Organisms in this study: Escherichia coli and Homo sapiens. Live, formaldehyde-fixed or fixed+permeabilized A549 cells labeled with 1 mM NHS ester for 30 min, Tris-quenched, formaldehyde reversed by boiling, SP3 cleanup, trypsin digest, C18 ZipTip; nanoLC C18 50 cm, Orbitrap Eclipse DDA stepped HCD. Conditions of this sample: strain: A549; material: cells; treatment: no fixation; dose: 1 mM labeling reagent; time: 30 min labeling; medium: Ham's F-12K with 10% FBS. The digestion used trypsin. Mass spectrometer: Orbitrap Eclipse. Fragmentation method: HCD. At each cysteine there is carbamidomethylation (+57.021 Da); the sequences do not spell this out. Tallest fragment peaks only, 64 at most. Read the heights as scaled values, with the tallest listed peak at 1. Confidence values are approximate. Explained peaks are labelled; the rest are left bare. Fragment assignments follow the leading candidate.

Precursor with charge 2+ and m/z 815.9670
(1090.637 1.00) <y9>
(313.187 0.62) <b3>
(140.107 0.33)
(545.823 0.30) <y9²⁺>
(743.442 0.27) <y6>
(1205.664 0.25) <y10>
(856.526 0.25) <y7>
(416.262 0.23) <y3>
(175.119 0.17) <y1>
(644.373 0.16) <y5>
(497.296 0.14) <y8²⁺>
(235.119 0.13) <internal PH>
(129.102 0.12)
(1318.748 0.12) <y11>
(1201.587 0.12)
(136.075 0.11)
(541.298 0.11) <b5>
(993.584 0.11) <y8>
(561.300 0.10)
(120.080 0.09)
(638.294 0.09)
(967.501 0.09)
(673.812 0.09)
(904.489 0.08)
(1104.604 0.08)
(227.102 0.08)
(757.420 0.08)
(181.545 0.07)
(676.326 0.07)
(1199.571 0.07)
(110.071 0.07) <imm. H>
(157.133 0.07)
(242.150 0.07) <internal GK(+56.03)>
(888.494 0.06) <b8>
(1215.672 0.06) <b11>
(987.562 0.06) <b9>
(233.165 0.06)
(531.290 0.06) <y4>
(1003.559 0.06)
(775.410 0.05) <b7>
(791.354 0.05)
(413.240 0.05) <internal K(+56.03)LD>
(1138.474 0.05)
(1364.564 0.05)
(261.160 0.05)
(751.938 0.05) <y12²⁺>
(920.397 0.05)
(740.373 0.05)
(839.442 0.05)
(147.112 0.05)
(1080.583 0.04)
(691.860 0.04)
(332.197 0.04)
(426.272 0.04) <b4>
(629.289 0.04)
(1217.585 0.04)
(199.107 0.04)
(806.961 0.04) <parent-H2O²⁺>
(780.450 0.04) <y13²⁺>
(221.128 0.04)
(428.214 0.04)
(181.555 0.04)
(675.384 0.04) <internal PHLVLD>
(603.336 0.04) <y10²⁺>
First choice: AGK(+56.03)LDPHLVLDQLR
Conf.: 90%
Calculated monoisotopic mass: 1629.9202 Da
Intensity explained: 64%
Bonds covered: 12 of 13
Order taken from the database: Q12-L13